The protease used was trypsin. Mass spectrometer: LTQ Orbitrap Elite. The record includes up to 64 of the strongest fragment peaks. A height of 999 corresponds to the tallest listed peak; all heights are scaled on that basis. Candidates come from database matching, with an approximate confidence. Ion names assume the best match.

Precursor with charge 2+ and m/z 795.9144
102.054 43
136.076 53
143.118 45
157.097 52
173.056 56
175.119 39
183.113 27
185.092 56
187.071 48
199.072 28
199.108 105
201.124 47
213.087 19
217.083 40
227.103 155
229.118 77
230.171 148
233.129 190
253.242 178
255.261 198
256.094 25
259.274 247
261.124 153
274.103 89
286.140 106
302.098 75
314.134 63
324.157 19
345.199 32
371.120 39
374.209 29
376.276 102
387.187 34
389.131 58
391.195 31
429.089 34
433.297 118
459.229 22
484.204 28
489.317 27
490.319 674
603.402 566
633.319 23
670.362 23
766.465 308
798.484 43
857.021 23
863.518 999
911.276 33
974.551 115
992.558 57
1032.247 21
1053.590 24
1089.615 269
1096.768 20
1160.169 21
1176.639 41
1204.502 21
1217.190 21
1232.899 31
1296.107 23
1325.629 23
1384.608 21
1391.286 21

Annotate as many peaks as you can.
y1 376.276 | y2 433.297 | y3 490.319 | y4 603.402 | y5 766.465 | y6 863.518 | y7 992.558 | y8 1089.615 | y9 1176.639 | b2 229.118 | b3 286.140 | y7-H2O 974.551 | b5-H2O 484.204 | a2 201.124 | SP-CO internal 157.097 | DG internal 173.056 | SP internal 185.092 | GE internal 187.071 | ES-H2O internal 199.072 | PE-CO internal 199.108 | ES internal 217.083 | PE internal 227.103 | PY-CO internal 233.129 | GES-H2O internal 256.094 | PY internal 261.124 | GES internal 274.103 | DGE internal 302.098 | ESP internal 314.134 | PEP internal 324.157 | PYL internal 374.209 | DGES internal 389.131 | YLGG internal 391.195 | E immonium 102.054 | Y immonium 136.076 | cleaved tag 230.171

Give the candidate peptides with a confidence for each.
1) IDGESPEPYLGGK[TMT6plex]	99%

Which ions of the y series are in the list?
y1, y2, y3, y4, y5, y6, y7, y8 and y9.

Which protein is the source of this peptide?
Uncharacterized protein (MGAL_10B029100, A0A8B6DM52), residues 270 to 282.

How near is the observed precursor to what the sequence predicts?
The expected m/z is 795.9143, making the error +0.2 ppm.